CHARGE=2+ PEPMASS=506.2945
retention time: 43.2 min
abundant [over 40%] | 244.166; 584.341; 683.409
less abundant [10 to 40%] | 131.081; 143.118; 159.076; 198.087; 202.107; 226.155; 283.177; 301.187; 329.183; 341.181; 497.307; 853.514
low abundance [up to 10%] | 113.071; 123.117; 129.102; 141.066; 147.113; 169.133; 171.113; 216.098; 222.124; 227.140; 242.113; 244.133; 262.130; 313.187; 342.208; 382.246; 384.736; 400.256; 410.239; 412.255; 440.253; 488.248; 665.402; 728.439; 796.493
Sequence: GTGIVSGPVPK [0.98]
PTMs: none; Calculated mass: 1010.5760 Da; Explained intensity: 84%; Cleavages seen: 7 of 10; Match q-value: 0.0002; Neutral mass: 1010.574 Da
Peak annotations:
* 147.113 = y1
* 244.166 = y2
* 497.307 = y5
* 584.341 = y6
* 683.409 = y7
* 342.208 = y7^2
* 796.493 = y8
* 853.514 = y9
* 159.076 = b2
* 216.098 = b3
* 329.183 = b4
* 129.102 = y1-H2O
* 226.155 = y2-H2O
* 227.140 = y2-NH3
* 665.402 = y7-H2O
* 141.066 = b2-H2O
* 198.087 = b3-H2O
* 410.239 = b5-H2O
* 131.081 = a2
* 301.187 = a4
* 143.118 = internal GI-CO
* 171.113 = internal GI
* 242.113 = internal SGP
* 341.181 = internal VSGP

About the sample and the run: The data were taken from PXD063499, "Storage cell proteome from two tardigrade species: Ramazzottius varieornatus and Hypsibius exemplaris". Species listed for the study: Ramazzottius varieornatus and Hypsibius exemplaris. The sample: material: storage cells; treatment: starved 48 h. Proteolysis: trypsin. Fragmentation by HCD; spectra measured on Orbitrap Exploris 480.